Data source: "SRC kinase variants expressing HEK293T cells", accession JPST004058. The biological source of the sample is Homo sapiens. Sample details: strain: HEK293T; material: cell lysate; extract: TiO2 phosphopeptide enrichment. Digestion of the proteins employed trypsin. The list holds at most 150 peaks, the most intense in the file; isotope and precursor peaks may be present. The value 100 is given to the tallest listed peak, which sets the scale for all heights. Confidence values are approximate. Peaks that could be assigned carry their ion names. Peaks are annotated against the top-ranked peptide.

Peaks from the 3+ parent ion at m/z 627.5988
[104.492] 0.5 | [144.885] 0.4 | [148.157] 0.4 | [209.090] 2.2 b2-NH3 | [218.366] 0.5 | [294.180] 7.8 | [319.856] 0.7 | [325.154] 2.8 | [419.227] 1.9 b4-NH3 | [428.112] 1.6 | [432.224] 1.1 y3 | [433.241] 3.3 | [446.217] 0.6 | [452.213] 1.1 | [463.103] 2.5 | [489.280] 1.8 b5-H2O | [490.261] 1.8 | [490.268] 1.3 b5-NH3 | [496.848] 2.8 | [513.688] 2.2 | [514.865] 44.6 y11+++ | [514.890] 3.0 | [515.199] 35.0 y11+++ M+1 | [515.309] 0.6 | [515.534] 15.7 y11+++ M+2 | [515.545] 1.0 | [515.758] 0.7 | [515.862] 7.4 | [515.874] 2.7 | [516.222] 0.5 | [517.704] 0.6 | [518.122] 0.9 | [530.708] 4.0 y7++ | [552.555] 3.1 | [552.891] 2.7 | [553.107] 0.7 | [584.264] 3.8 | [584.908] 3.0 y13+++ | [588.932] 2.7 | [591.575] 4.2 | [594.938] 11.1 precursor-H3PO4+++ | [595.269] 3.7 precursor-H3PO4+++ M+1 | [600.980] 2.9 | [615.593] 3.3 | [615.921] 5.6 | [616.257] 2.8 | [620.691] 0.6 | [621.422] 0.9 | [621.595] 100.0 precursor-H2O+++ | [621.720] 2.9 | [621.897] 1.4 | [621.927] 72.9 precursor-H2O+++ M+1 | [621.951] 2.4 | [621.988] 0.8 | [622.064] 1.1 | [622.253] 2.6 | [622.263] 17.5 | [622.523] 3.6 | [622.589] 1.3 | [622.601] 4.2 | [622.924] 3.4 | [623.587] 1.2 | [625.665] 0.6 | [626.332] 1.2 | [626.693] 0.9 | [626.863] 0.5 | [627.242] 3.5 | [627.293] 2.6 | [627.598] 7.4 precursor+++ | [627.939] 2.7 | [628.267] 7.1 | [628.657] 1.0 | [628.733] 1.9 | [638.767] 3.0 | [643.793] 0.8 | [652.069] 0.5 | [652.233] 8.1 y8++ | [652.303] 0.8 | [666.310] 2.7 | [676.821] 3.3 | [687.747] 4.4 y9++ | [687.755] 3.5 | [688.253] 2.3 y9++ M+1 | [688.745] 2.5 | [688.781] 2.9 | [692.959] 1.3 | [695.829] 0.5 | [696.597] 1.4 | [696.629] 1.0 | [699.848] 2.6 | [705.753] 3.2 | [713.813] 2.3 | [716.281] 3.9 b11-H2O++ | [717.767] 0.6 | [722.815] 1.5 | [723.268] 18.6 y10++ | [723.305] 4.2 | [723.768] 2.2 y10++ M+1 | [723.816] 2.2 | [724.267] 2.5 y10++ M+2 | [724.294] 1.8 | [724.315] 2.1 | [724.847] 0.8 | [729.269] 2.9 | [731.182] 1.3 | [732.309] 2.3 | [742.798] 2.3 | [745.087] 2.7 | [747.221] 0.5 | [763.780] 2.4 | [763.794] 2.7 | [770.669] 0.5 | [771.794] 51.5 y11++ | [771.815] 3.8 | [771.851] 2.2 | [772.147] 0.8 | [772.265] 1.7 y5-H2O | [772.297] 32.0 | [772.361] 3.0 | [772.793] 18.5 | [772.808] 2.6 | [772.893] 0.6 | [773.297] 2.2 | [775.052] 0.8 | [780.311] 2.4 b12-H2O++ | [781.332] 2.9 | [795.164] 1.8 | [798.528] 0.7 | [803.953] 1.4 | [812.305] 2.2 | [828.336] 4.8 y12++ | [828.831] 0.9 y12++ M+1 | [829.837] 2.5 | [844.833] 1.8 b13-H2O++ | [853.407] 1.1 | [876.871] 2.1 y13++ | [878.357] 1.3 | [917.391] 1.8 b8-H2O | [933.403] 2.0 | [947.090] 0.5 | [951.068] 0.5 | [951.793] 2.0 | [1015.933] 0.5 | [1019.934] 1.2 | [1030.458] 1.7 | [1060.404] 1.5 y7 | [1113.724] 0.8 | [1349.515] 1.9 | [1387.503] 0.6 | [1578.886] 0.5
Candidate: QPIPAAY[+79.9663]NRY[+79.9663]DQER (firm, 99%)
PTMs: phosphorylation on Y7 and phosphorylation on Y10
Formula: C75H115N23O30P2
Calculated monoisotopic mass: 1879.7655 Da
Precursor error: +4.8 ppm
Explained intensity: 58%
Bonds covered: 8 of 13
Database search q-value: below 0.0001
Taxon: Homo sapiens